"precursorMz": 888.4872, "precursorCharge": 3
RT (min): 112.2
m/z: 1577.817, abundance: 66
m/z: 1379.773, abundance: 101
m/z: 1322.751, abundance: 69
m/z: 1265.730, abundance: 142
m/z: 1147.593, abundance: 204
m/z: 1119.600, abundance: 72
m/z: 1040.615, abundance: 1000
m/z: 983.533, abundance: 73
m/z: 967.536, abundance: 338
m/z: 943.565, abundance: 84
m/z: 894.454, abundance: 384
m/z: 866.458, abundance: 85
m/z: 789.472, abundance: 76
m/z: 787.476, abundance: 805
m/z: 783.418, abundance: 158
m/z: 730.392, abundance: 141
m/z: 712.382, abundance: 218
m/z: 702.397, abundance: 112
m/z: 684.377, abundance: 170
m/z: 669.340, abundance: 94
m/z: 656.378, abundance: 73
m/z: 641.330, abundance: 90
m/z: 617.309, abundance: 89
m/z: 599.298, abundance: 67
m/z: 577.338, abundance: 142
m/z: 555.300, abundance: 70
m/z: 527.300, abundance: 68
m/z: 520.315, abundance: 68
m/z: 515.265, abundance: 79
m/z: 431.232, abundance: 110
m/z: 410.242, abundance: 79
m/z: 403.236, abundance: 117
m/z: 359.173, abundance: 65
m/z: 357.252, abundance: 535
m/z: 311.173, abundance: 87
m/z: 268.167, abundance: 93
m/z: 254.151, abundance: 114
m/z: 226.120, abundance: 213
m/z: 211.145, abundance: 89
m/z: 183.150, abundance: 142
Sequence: GVGGAFAGIPGVGPFGGPQPGVPLGYPIK (90%)
Modified residues: none
Error: +4.7 ppm
Explained intensity: 75%
Bonds covered: 12 of 28
Species: Homo sapiens
Termini: one end was not made by the enzyme
Stretches of unproven order: G1-G8, P10-V12, G13-F15, P18-Q19, G21-V22, P23-L24, P27-K29
Peak identities: int. IP-CO at 183.150; int. IP at 211.145; int. PQ at 226.120; int. PGV at 254.151; int. GIP at 268.167; int. PGVG at 311.173; y3 at 357.252; int. GPFG at 359.173; int. PLGY at 431.232; y4 at 520.315; y5 at 577.338; b8-H2O at 599.298; b8 at 617.309; a9 at 702.397; b9-H2O at 712.382; b9 at 730.392; y7 at 787.476; b11-H2O at 866.458; y9 at 943.565; y20++ at 967.536; b12 at 983.533; y10 at 1040.615; b14-H2O at 1119.600; y12 at 1265.730; y13 at 1322.751; y14 at 1379.773

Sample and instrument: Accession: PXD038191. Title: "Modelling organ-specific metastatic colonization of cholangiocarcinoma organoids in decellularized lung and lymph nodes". The sample was obtained from Homo sapiens. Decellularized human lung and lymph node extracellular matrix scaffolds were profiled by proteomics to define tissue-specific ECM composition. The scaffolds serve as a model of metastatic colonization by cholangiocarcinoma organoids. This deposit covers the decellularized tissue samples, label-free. Conditions of this sample: material: decellularized lung tissue. The protein sample was treated with trypsin for digestion. Tandem mass spectra were obtained on Orbitrap Fusion Lumos by means of HCD fragmentation.